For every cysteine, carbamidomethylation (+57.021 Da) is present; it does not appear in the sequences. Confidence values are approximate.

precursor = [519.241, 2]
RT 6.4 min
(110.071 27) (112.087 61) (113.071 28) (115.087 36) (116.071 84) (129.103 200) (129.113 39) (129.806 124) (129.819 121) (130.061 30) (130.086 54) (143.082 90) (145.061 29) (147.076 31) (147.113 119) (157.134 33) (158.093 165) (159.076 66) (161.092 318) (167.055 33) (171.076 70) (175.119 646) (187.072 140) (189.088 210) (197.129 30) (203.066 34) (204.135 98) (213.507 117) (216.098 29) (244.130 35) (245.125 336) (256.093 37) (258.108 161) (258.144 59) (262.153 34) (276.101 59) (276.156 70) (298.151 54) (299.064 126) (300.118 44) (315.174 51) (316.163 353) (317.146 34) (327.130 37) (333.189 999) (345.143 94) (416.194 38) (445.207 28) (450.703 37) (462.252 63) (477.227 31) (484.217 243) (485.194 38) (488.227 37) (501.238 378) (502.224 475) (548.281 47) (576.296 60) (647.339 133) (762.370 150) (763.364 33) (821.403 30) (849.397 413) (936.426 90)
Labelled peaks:
y1 +K	147.113
y2 +E	276.156
y5 +NSV	576.296
y6 +A	647.339
y7 +D	762.370
y8 +S	849.397
y9 +S	936.426
b2 +TS	189.088
y1-H2O	129.103
y1-NH3	130.086
y2-H2O	258.144
y8-H2O++	416.194
b2-H2O	171.076
b3-H2O	258.108
a2	161.092
Peptide call: TSSDANSVEK
Confidence in the match: high
Formula: C40H68N12O20
Calculated mass: 1036.4673 Da
Matched intensity: 27%
Bond coverage: 7 of 9
Protein match: Exportin-1 (xpo1a, A0AC58FXK8)
Organism: Danio rerio

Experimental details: Sampled organism(s): Danio rerio. GI tract homogenized in 1% SDS with sonication; proteins run ~2 cm into 12% SDS-PAGE, in-gel reduction, alkylation and trypsin digestion; peptides extracted with formic acid/acetonitrile; label-free LC-MS/MS on Q Exactive HF. The sample: material: gastrointestinal tract. Protein digestion was performed with trypsin. Instrument: Q Exactive HF; fragmentation: HCD.